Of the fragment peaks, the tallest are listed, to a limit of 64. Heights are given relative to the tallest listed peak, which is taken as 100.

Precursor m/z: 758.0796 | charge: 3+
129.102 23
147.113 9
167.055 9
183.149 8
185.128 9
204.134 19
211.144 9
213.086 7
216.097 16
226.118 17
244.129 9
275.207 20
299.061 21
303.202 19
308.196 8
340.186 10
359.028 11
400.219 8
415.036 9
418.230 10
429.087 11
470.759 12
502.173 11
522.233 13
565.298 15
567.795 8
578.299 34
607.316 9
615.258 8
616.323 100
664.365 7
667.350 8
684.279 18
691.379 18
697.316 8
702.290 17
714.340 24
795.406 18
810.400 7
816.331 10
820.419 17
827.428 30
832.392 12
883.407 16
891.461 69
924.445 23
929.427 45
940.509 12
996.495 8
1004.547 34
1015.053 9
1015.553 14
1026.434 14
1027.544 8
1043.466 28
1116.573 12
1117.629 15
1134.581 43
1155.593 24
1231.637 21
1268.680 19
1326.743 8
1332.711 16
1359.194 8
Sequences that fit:
#1 DKGALDNLLSQLIAELGMDKK (confidence 0.99)
Mods: none
Elemental formula: C98H170N26O33S
Precursor error: +1.1 ppm
Intensity explained: 40%
Taxon: Homo sapiens
Precursor neutral mass: 2271.217 Da
Stretches of unproven order: D1-K2, G3-N7, G17-D19
Peak identities:
129.102  y1-H2O+
147.113  y1+
226.118  b2-H2O+
244.129  b2+
275.207  y2+
470.759  b9++
578.299  y5+
691.379  y6+
697.316  b7-NH3+
714.340  b7+
810.400  b8-NH3+
820.419  y7+
827.428  b8+
891.461  y8+
940.509  b9+
1004.547  y9+
1015.053  y19++
1015.553  y19++ M+1
1027.544  b10+
1117.629  y10+
1155.593  b11+
1268.680  b12+
1332.711  y12+

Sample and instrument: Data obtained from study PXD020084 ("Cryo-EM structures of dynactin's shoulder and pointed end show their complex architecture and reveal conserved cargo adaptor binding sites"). The sample was prepared from Homo sapiens. Protease: trypsin. Recorded on Orbitrap Fusion Lumos.